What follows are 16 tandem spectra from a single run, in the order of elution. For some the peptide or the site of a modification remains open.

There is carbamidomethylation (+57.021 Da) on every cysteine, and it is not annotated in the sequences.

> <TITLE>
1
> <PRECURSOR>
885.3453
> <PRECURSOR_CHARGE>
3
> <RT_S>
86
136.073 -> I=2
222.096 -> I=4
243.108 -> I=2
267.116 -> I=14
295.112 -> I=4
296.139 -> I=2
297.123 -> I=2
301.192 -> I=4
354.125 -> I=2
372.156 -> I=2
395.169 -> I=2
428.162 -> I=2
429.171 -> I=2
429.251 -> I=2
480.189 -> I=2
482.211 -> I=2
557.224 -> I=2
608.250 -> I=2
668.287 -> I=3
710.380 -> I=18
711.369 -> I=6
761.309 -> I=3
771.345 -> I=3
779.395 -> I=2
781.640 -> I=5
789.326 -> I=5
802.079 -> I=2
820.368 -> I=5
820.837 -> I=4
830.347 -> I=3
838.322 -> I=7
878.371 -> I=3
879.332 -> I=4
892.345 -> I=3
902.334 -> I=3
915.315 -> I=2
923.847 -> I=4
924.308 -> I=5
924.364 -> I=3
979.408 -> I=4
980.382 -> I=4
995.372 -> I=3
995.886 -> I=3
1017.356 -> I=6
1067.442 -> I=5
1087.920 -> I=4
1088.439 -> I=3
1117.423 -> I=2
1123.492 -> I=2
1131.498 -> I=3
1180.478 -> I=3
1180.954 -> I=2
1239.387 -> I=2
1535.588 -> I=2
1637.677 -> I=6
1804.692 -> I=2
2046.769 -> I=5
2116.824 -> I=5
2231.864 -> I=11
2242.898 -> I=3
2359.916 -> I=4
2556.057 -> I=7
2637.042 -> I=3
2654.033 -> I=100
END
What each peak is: no ion series assigned
Peptide matches: no reliable match
Measured neutral mass: 2653.014 Da

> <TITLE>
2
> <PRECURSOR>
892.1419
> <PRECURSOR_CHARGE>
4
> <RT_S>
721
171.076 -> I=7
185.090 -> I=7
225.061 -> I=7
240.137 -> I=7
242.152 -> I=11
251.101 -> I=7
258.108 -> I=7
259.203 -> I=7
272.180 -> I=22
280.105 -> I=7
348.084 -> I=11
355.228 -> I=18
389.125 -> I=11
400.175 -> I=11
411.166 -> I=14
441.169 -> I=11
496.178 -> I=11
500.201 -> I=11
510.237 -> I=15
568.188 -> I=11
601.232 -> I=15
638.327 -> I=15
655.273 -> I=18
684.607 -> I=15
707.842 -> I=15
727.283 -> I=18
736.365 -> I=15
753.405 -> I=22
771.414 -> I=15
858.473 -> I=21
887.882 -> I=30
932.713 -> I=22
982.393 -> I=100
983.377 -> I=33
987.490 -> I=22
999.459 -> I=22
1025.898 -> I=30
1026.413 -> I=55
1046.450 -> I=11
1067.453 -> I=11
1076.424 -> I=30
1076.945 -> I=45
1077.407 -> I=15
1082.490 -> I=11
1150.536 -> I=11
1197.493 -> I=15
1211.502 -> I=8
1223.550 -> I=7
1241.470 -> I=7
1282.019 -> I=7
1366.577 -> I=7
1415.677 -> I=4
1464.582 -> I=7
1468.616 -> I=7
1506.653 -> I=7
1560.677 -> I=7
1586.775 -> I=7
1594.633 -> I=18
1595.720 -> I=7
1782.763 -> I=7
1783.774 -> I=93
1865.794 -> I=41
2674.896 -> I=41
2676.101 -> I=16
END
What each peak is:
1464.582 → y12+
982.393 → y17++
655.273 → y17+++
1025.898 → y18++ +S
1076.424 → y19++ +T
1197.493 → y21++ +NQ
355.228 → b3+ +LLQ
771.414 → b7+
858.473 → b8+ +S
1282.019 → y23-NH3++
753.405 → b7-H2O+
887.882 → parent-NH3++++
258.108 → internal AAD
Peptide matches:
  LLQESTVSGAADNQTSPSAEDGTCY[Phospho]ETSARSPR (confidence 45%)
  LLQESTVSGAADNQTSPSAEDGTCYETSARS[Phospho]PR (confidence 25%)
  LLQESTVSGAADNQTSPSAEDGTCYETS[Phospho]ARSPR (confidence 5%)
  LLQESTVSGAADNQTSPSAEDGTCYET[Phospho]SARSPR (confidence 5%)
  anything else (confidence 20%)
Same sequence; the site is what is uncertain.
Measured neutral mass: 3564.538 Da

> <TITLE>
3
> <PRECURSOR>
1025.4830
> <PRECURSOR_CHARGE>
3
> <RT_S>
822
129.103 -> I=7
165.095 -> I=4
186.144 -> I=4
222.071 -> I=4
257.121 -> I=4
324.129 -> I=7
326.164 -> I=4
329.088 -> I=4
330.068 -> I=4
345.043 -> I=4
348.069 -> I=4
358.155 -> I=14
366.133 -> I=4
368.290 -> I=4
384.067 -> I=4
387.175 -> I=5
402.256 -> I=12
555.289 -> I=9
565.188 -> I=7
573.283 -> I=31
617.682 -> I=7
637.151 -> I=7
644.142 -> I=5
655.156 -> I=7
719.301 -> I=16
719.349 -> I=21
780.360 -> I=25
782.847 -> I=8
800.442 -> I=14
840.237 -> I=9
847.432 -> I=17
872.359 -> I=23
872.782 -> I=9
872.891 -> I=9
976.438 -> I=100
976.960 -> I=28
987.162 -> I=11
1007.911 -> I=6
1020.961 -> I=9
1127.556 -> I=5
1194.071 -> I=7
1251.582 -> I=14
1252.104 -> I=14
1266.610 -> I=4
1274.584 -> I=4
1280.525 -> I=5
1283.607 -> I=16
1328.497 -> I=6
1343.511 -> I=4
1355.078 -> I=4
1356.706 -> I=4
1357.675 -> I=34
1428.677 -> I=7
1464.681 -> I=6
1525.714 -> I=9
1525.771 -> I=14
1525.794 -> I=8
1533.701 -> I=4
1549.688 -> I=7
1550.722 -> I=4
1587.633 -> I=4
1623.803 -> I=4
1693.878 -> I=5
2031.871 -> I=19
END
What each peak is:
800.442 → y7+
1357.675 → y12+
1428.677 → y13+ +A
1525.771 → y14+ +P
1693.878 → y16+ +PA
847.432 → y16++
1251.582 → y24++
573.283 → b5+
1127.556 → b11+
1549.688 → b15+
1464.681 → b28++
129.103 → y1-H2O+
1194.071 → y23-H2O++
1252.104 → y25-H3PO4++
555.289 → b5-H2O+
1283.607 → b13-H3PO4+
Peptide matches:
  KEESVPEVASASS[Phospho]PAPAPMAEEPKAEEVK (confidence 80%)
  KEESVPEVASAS[Phospho]SPAPAPMAEEPKAEEVK (confidence 10%)
Same sequence; the site is what is uncertain.
Measured neutral mass: 3073.427 Da

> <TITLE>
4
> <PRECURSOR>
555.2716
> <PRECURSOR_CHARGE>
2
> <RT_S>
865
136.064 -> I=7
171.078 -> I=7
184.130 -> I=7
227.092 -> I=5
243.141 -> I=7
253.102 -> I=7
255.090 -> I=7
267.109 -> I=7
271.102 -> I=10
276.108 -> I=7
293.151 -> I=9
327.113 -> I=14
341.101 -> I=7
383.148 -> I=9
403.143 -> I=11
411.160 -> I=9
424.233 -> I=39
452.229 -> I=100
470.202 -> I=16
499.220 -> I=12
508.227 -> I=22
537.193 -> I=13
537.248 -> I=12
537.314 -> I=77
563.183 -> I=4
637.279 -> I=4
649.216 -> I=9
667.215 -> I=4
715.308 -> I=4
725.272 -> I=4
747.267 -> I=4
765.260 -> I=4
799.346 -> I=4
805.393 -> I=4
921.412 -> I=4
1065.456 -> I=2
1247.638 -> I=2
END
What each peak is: no ion series assigned
Peptide matches: none found
Measured neutral mass: 1108.529 Da

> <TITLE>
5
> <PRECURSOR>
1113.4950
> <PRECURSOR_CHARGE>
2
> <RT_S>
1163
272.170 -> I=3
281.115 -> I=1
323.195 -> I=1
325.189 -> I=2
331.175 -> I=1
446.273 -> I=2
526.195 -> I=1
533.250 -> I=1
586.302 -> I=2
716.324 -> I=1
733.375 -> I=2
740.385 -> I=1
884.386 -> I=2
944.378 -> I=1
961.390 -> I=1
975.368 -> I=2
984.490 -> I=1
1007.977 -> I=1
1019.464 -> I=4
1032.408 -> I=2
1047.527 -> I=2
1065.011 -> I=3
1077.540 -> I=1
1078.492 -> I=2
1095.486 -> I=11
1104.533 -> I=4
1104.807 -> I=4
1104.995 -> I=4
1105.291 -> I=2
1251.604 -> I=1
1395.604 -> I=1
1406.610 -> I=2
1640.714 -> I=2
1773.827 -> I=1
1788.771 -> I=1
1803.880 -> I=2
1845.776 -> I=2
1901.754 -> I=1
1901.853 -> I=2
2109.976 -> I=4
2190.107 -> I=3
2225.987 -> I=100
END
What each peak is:
272.170 → y2+ +PR
526.195 → y4+ +SS[Phospho]
975.368 → y9+
1032.408 → y10+ +G
1406.610 → y14+
1640.714 → y16+ +FS
1901.853 → y19+ +GGF
325.189 → b3+ +NPI
586.302 → b6+ +GGF
733.375 → b7+ +F
1047.527 → b11+
1251.604 → b13+ +FG
1104.995 → parent-NH3++
2225.987 → parent+
Peptide matches:
  NPIGGFFSGGLFGSTSSSSS[Phospho]PR (confidence 55%)
  NPIGGFFSGGLFGSTSSSS[Phospho]SPR (confidence 15%)
  NPIGGFFSGGLFGSTSSS[Phospho]SSPR (confidence 5%)
  NPIGGFFSGGLFGSTSS[Phospho]SSSPR (confidence 5%)
  anything else (confidence 20%)
Same sequence; the site is what is uncertain.
Measured neutral mass: 2224.975 Da

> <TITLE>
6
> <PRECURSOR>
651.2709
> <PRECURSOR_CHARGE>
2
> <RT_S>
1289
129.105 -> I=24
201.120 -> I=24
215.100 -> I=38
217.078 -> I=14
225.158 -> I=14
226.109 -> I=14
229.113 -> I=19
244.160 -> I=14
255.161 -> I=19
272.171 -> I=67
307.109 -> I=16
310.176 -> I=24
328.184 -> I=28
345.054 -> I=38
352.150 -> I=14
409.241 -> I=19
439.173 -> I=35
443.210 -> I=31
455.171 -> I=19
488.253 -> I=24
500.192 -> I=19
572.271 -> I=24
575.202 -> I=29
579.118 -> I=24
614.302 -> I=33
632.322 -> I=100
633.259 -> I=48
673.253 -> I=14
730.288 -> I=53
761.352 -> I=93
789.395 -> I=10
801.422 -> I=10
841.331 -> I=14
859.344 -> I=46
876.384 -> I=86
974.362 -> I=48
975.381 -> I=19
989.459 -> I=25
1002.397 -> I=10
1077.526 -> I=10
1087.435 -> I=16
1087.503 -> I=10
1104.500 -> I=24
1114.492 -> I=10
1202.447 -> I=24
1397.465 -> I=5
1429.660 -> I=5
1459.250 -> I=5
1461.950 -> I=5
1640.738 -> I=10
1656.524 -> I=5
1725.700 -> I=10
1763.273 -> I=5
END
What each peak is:
272.171 → y2+ +PR
439.173 → y3+ +S[Phospho]
730.288 → y6+ +GSF
859.344 → y7+ +E
974.362 → y8+ +D
1087.435 → y9+ +L
1202.447 → y10+ +D
215.100 → b2+ +VD
328.184 → b3+ +L
443.210 → b4+ +D
488.253 → y4-H3PO4+
632.322 → y6-H3PO4+
761.352 → y7-H3PO4+
841.331 → y7-H2O+
876.384 → y8-H3PO4+
989.459 → y9-H3PO4+
1104.500 → y10-H3PO4+
310.176 → b3-H2O+
Peptide matches:
  VDLDEGSFS[Phospho]PR (confidence 90%)
Intensity explained: 58%
Bonds covered: 7 of 10
Measured neutral mass: 1300.527 Da

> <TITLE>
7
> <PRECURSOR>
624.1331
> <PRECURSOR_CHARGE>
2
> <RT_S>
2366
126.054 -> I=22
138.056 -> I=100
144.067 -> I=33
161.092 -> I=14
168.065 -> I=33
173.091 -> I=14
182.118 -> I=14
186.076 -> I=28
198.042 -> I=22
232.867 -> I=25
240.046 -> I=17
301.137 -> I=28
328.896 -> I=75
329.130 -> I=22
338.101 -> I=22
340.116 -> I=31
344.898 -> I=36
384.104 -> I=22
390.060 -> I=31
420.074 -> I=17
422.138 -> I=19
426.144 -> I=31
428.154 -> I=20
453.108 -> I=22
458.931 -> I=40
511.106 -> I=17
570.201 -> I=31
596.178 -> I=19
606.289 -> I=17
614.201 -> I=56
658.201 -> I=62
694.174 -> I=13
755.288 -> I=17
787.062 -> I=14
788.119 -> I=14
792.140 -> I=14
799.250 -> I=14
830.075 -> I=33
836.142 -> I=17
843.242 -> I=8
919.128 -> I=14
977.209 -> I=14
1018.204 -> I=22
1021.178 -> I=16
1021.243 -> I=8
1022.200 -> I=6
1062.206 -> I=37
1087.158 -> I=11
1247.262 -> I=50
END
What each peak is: no ion series assigned
Peptide matches: no reliable match
Measured neutral mass: 1246.252 Da

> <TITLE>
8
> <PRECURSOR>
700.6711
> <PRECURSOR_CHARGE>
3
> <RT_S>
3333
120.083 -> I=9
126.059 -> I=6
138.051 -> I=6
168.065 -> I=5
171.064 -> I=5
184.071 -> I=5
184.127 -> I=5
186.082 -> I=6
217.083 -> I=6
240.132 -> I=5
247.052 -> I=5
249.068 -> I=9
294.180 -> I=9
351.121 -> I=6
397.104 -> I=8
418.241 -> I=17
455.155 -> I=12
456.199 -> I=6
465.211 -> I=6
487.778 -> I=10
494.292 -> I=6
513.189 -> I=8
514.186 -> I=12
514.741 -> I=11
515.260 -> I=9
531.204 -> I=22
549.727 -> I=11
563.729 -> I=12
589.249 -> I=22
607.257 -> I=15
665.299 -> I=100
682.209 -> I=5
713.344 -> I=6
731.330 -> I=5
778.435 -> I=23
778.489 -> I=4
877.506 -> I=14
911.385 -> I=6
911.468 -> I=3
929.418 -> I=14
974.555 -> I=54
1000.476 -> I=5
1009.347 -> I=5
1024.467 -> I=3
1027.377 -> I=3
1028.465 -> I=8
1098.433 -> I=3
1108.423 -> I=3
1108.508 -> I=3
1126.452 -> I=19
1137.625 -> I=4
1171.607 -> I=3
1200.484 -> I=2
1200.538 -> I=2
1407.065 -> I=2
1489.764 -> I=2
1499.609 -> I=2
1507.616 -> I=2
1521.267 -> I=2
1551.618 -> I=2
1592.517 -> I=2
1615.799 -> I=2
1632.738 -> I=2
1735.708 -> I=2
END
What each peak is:
294.180 → y2+ +FK
494.292 → y4+ +SL
778.435 → y8+
877.506 → y9+ +V
974.555 → y10+ +P
487.778 → y10++
515.260 → b4+
731.330 → b6+ +SE
1027.377 → b8+ +T[Phospho]D
514.186 → b8++
1126.452 → b9+ +V
563.729 → b9++
1507.616 → b14+
1171.607 → y12-NH3+
1009.347 → b8-H2O+
1028.465 → b9-H3PO4+
1108.423 → b9-H2O+
514.741 → b9-H3PO4++
1098.433 → a9+
120.083 → immonium F
Peptide matches:
  RDKDSET[Phospho]DVPVGGAVSLFK (confidence 80%)
  RDKDS[Phospho]ETDVPVGGAVSLFK (confidence 20%)
Same sequence; the site is what is uncertain.
Measured neutral mass: 2098.991 Da

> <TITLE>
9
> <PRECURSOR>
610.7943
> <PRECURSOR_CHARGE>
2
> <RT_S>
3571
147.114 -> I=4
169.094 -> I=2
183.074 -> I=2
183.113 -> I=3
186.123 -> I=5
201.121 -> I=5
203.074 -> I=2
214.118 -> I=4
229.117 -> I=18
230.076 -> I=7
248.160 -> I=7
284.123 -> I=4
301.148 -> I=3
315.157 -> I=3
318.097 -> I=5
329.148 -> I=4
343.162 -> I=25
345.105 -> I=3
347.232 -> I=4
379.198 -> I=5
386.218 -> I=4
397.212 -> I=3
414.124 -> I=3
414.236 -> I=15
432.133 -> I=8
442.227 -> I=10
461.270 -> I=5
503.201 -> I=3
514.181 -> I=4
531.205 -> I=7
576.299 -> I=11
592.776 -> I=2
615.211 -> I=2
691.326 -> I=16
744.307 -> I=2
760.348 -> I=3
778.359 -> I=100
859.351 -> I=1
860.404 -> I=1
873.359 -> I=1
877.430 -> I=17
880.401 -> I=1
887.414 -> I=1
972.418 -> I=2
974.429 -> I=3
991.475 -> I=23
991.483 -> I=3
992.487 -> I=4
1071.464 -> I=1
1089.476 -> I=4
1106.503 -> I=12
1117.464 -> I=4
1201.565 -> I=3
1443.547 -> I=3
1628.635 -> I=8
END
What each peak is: no ion series assigned
Peptide matches: unassigned
Measured neutral mass: 1219.574 Da
Some peaks fit a peptide that may have been co-isolated: LDNVSDDNVTK, 2+, precursor 610.29. Ions: y1+ 147.114, b2+ 229.117, y2+ 248.160, b3+ 343.162, b4+ 442.227, y4+ 461.270, y5+ 576.299, y6+ 691.326, y7+ 778.359, b8+ 873.359, y8+ 877.430, y9+ 991.475, y10+ 1106.503

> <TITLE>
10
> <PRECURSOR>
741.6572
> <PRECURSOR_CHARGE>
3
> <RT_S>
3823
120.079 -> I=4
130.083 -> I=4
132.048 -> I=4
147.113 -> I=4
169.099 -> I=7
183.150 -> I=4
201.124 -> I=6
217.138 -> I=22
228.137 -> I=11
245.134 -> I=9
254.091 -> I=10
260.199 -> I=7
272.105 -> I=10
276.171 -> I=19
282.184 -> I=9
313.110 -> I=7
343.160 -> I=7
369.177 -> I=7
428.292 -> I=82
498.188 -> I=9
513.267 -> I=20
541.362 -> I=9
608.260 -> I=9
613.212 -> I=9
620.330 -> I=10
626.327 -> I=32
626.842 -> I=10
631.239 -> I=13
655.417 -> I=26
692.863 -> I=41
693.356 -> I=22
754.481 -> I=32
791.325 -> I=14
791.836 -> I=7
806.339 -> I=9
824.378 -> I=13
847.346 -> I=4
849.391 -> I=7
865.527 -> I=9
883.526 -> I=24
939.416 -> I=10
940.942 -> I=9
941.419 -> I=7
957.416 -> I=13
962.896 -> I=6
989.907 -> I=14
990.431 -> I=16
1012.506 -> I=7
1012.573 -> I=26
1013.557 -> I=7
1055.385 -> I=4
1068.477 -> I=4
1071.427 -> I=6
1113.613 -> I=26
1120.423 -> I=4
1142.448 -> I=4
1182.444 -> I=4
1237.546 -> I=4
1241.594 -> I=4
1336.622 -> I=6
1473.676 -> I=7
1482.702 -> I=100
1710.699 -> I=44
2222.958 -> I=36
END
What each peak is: no ion series assigned
Peptide matches: no reliable match
Measured neutral mass: 2221.950 Da

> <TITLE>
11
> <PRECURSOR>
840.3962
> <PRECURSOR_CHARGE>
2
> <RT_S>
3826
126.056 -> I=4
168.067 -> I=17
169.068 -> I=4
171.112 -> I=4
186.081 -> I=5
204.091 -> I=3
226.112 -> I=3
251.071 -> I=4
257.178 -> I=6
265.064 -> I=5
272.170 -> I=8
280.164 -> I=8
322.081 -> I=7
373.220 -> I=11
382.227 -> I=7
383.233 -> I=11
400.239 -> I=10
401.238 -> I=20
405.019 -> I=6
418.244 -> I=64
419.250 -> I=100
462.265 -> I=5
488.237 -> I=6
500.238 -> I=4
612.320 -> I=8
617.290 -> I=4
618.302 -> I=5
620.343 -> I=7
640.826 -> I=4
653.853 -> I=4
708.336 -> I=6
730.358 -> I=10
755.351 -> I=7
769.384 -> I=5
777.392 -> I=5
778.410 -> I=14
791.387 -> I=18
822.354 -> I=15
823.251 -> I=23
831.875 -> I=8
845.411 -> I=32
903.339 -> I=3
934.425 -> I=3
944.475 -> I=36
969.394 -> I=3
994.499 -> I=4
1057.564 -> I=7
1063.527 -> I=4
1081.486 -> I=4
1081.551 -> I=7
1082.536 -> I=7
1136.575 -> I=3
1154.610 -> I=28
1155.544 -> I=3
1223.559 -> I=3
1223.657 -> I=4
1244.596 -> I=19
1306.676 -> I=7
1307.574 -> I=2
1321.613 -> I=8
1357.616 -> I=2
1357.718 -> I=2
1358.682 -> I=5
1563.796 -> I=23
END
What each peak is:
272.170 → y2+ +PR
373.220 → y3+ +T
488.237 → y4+ +D
617.290 → y5+ +E
845.411 → y7+ +DL
944.475 → y8+ +V
1057.564 → y9+ +I
1154.610 → y10+ +P
1321.613 → y11+ +S[Phospho]
755.351 → y13++ +ST
171.112 → b2+ +AV
1063.527 → b10+
1307.574 → b12+ +ED
1136.575 → y10-H2O+
612.320 → y11-H3PO4++
831.875 → parent-NH3++
Peptide matches:
  AVSTS[Phospho]PIVDLEDTPR (confidence 98%)
Intensity explained: 26%
Bonds covered: 10 of 14
Measured neutral mass: 1678.778 Da

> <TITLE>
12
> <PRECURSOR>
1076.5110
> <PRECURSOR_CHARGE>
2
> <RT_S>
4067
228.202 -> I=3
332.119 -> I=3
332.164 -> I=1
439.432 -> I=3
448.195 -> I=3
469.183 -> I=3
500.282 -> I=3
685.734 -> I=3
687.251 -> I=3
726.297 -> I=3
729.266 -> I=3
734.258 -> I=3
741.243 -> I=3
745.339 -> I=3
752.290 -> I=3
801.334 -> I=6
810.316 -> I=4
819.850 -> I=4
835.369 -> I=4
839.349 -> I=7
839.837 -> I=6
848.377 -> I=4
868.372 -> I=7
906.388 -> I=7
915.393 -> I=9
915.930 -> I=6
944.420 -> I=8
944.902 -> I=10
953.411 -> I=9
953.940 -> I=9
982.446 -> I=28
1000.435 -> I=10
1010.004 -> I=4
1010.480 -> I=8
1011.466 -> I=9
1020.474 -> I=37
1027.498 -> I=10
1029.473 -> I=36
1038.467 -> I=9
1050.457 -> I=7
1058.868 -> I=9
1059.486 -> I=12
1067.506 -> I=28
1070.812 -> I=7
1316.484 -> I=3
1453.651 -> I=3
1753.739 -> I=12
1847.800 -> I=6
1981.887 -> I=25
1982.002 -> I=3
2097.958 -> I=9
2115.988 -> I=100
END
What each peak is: no ion series assigned
Peptide matches: unassigned
Measured neutral mass: 2151.007 Da

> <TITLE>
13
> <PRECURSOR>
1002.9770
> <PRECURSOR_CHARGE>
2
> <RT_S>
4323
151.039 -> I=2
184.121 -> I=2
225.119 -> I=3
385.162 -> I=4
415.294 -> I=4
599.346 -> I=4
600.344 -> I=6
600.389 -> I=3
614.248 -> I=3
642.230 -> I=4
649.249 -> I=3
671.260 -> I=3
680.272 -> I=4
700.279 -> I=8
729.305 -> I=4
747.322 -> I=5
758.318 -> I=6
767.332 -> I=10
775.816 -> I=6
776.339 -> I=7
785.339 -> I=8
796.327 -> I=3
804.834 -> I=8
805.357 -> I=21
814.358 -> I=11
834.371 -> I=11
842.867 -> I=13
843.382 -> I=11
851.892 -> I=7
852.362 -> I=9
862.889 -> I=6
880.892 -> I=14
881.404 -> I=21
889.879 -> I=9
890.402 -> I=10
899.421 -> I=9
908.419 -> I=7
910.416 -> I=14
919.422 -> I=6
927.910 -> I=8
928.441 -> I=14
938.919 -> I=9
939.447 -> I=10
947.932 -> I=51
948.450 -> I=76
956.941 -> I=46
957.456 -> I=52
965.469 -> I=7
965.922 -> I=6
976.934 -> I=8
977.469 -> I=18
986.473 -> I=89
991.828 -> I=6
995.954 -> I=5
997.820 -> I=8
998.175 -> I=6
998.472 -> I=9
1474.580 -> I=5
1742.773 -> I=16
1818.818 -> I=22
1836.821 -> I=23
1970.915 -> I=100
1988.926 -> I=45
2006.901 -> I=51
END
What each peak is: no ion series assigned
Peptide matches: unassigned
Measured neutral mass: 2003.939 Da

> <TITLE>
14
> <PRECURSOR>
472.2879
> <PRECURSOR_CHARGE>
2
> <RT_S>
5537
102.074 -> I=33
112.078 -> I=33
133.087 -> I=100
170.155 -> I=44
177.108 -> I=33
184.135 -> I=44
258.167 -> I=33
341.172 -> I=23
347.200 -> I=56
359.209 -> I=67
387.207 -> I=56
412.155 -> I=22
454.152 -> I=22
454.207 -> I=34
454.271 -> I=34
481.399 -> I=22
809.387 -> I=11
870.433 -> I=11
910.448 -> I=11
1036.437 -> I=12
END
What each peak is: no ion series assigned
Peptide matches: no reliable match
Measured neutral mass: 942.561 Da

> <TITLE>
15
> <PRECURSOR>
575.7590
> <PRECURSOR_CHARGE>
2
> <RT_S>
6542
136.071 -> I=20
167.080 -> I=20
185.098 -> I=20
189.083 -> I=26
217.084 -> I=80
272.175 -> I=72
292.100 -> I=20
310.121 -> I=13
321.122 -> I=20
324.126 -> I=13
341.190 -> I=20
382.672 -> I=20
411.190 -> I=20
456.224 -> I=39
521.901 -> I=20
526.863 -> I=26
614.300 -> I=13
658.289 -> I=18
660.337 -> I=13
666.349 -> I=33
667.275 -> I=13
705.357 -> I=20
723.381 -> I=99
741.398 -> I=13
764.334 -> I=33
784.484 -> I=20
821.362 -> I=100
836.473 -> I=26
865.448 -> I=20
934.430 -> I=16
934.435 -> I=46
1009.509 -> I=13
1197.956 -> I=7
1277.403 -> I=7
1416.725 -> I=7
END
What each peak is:
272.175 → y2+ +PR
667.275 → y5+ +IDS[Phospho]
764.334 → y6+ +P
382.672 → y6++
821.362 → y7+ +G
934.435 → y8+ +I
217.084 → b2+ +SE
341.190 → y3-H3PO4+
456.224 → y4-H3PO4+
666.349 → y6-H3PO4+
723.381 → y7-H3PO4+
836.473 → y8-H3PO4+
Peptide matches:
  SEIGPIDS[Phospho]PR (confidence 98%)
Intensity explained: 60%
Bonds covered: 5 of 9
Measured neutral mass: 1149.503 Da

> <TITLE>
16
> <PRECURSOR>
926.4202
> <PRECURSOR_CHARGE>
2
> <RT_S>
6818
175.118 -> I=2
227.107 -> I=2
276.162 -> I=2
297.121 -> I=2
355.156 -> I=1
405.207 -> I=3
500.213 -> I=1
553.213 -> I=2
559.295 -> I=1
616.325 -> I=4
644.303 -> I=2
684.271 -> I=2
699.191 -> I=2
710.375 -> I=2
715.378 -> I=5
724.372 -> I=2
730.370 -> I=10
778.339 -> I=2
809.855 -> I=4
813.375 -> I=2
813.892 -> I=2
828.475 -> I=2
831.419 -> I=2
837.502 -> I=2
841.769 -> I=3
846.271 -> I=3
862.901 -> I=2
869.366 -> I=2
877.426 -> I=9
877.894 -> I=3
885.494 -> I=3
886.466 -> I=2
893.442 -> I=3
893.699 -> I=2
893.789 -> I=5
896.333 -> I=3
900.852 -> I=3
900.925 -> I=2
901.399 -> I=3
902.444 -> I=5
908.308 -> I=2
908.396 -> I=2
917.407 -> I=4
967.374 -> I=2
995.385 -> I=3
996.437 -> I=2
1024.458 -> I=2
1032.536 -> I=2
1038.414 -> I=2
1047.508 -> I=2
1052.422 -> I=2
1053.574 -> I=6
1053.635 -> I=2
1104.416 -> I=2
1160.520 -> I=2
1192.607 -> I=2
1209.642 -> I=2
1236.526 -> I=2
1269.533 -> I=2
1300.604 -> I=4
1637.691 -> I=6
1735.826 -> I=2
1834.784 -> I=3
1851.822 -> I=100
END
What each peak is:
175.118 → y1+ +R
559.295 → y5+
616.325 → y6+ +G
715.378 → y7+ +V
828.475 → y8+ +L
885.494 → y9+ +G
1053.574 → y11+ +PA
1236.526 → b13+
1209.642 → y13-H3PO4+
809.855 → y16-H2O++
869.366 → b10-H3PO4+
877.426 → parent-H3PO4++
917.407 → parent-H2O++
Peptide matches:
  GASQSNSS[Phospho]PAGLVGGNNVR (confidence 60%)
  GASQSNS[Phospho]SPAGLVGGNNVR (confidence 20%)
  GASQS[Phospho]NSSPAGLVGGNNVR (confidence 5%)
  anything else (confidence 15%)
Same sequence; the site is what is uncertain.
Measured neutral mass: 1850.826 Da

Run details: Recorded for this sample: organism: Physcomitrella patens. For digestion, trypsin was used. Which instrument? TripleTOF 5600.